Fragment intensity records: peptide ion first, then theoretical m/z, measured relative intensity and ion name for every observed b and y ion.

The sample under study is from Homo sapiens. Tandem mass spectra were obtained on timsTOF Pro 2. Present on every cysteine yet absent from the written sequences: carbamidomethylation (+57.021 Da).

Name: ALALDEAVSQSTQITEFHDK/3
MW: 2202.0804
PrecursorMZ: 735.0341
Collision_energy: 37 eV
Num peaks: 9
546.27 488 y4
613.32 999 b6
776.36 370 y6
783.42 241 b8
889.44 411 y7
917.93 270 y16^2
974.47 688 y17^2
1017.50 411 y8
1205.58 65 y10

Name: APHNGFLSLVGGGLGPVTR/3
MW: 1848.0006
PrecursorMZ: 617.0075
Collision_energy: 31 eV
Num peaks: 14
472.29 376 y4
529.31 253 y5
624.29 261 b6
642.39 243 y6
699.41 284 y7
737.37 410 b7
756.44 222 y8
813.46 999 y9
824.40 297 b8
912.53 206 y10
937.49 420 b9
1025.61 198 y11
1036.56 128 b10
1207.62 125 b13

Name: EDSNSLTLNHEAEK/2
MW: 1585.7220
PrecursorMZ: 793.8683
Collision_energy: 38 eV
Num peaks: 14
332.11 246 b3
347.19 365 y3
446.15 36 b4
476.24 293 y4
533.18 396 b5
613.29 507 y5
646.27 400 b6
727.34 999 y6
747.32 274 b7
840.42 488 y7
941.47 694 y8
1054.55 238 y9
1141.58 349 y10
1311.58 309 b12

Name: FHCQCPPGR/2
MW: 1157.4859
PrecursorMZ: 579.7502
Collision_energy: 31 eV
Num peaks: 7
285.13 719 b2
426.25 726 y4
445.17 654 b3
586.28 755 y5
714.34 525 y6
733.25 891 b5
874.37 999 y7

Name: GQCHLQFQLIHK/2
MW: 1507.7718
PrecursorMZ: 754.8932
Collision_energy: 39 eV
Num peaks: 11
483.18 999 b4
510.34 430 y4
638.40 321 y5
724.32 327 b6
785.47 557 y6
871.39 593 b7
913.53 279 y7
999.45 230 b8
1026.61 460 y8
1112.53 793 b9
1225.61 406 b10

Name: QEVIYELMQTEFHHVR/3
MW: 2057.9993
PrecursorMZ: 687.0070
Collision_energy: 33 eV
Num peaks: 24
258.11 481 b2
274.19 831 y2
274.66 705 y4^2
357.18 471 b3
411.25 434 y3
412.71 607 y6^2
527.26 602 y8^2
548.31 401 y4
592.79 779 y9^2
633.32 51 b5
649.33 331 y10^2
695.37 686 y5
713.85 159 y11^2
762.37 154 b6
795.38 630 y12^2
824.42 583 y6
851.92 476 y13^2
875.45 341 b7
901.46 290 y14^2
925.46 999 y7
965.98 341 y15^2
1053.52 294 y8
1184.56 182 y9
1426.69 187 y11

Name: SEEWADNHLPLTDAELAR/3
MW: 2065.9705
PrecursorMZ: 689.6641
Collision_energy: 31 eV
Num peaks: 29
217.08 280 b2
346.12 482 b3
359.24 551 y3
388.20 237 y7^2
485.19 346 b8^2
488.28 449 y4
493.27 280 y9^2
532.20 187 b4
541.73 351 b9^2
549.81 235 y10^2
559.32 216 y5
603.24 157 b5
618.34 342 y11^2
646.80 382 b11^2
674.35 237 y6
675.36 375 y12^2
732.88 672 y13^2
768.39 883 y14^2
775.39 724 y7
832.31 171 b7
861.43 999 y15^2
888.48 138 y8
925.96 857 y16^2
969.37 150 b8
985.53 719 y9
990.48 270 y17^2
1082.45 230 b9
1098.62 102 y10
1464.74 169 y13